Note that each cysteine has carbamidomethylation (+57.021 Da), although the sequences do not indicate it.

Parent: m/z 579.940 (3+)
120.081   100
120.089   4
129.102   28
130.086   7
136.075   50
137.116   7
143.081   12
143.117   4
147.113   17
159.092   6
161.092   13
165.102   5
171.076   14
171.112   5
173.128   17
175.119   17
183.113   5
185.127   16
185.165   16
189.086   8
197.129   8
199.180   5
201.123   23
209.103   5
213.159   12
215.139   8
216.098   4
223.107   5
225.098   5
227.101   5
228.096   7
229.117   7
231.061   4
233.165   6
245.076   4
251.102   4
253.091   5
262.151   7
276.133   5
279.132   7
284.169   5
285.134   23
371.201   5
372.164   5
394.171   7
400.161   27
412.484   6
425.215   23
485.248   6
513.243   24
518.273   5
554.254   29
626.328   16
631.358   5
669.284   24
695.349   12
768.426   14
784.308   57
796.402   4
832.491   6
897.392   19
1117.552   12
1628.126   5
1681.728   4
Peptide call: FHDLLSQLDDQ[Deamidated]YSR
Match confidence: confident
Modified residues: deamidation on Q11
Molecular formula: C76H112N20O27
Calculated mass: 1736.8006 Da
Share of listed intensity explained: 63%
Cleavages seen: 11 of 13
Protein's organism: Homo sapiens
Measured neutral mass: 1736.798 Da
Stretches of unproven order: F1-H2, S6-Q7
Annotation: y1 +R 175.119; y2 +S 262.151; y3 +Y 425.215; y4 +Q[Deamidated] 554.254; y5 +D 669.284; y6 +D 784.308; y7 +L 897.392; b2 +FH 285.134; b3 +D 400.161; b4 +L 513.243; b5 +L 626.328; b6-H2O 695.349; a3 372.164; a4 485.248; int. LS-CO 173.128; int. LS-H2O 183.113; int. LS 201.123; int. SQ 216.098; int. YS-CO 223.107; int. HD-CO 225.098; int. DL 229.117; int. DD 231.061; int. DQ[Deamidated] 245.076; int. YS 251.102; int. HD 253.091; Imm-F 120.081; Imm-Y 136.075

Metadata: The sample originates from Homo sapiens. The sample: material: ectopic endometriotic stromal cells; method: SILAC spike-in standard, Q Exactive LC-MS/MS. Proteolysis was carried out with trypsin. The peptide ions were fragmented by HCD.